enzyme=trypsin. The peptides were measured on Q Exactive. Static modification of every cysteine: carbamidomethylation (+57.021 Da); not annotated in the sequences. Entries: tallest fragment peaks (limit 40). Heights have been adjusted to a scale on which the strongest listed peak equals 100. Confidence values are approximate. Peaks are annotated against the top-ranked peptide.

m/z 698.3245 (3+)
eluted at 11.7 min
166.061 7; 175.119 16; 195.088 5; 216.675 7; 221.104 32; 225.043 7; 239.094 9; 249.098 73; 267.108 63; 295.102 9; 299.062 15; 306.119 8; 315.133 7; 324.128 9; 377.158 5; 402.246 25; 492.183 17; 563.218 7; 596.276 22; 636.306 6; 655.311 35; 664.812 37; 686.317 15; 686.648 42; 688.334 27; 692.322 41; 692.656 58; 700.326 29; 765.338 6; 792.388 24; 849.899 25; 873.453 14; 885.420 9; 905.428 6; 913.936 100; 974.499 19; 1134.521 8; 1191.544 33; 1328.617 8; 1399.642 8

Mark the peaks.
ion	m/z
y1	175.119
HG internal	195.088
b2-H2O	249.098
b2	267.108
b3-H2O	306.119
b3	324.128
b4-H2O	377.158
y3	402.246
b5-H2O	492.183
b6-H2O	563.218
y11++	596.276
y19+++	655.311
y12++	664.812
y6	688.334
p-H2O+++	692.322
p-NH3+++	692.656
y13++	700.326
b8	765.338
y15++	792.388
y16++	849.899
y8	873.453
y17++	885.420
y18-NH3++	905.428
y18++	913.936
y9	974.499
y10	1134.521
y11	1191.544
y12	1328.617
y13	1399.642

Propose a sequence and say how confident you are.
EHGADAIAHGCTGKGNDQVR
How sure: 99%